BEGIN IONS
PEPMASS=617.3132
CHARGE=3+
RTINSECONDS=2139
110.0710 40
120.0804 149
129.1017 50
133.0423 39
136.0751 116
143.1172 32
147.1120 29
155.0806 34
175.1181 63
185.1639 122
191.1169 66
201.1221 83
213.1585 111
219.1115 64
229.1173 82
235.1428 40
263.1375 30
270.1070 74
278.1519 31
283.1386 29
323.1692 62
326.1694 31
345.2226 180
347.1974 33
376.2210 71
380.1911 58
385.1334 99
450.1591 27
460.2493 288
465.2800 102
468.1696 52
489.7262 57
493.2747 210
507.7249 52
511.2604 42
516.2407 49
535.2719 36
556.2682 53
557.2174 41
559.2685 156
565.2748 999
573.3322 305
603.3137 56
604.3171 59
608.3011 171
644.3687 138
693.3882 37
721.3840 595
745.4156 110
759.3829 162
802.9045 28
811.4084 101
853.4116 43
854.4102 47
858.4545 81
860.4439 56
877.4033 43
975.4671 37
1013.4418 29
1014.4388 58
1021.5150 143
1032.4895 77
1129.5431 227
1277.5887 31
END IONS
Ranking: {"VEPPQGIPGDDTALN(+0.98)GIR": "99%"}
Chemical formula: C79H128N22O29
Monoisotopic mass: 1848.9218 Da
Precursor error: -2.2 ppm
Share of listed intensity explained: 65%
Bond coverage: 13 of 17
Observed mass: 1848.918 Da
Residues the ladder does not order: V1-E2, P4-G6, G16-I17
Fragment annotation: 155.0806 = internal-PG, 175.1181 = y1, 201.1221 = a2, 229.1173 = b2, 270.1070 = internal-PGD, 283.1386 = internal-PQG, 323.1692 = internal-PPQ, 326.1694 = b3, 345.2226 = y3, 380.1911 = internal-PPQG, 385.1334 = internal-PGDD, 460.2493 = y4, 493.2747 = internal-PPQGI, 556.2682 = y11-H2O²⁺, 557.2174 = internal-PGDDTA, 565.2748 = y11²⁺, 573.3322 = y5, 608.3011 = b6, 644.3687 = y6, 693.3882 = a7, 721.3840 = b7, 745.4156 = y7, 811.4084 = y16²⁺, 860.4439 = y8, 975.4671 = y9, 1032.4895 = y10, 1129.5431 = y11, 1277.5887 = b13

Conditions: Origin (species): Homo sapiens. Sample conditions: material: urine. Proteins were subjected to digestion with trypsin. Method used for fragmentation: HCD.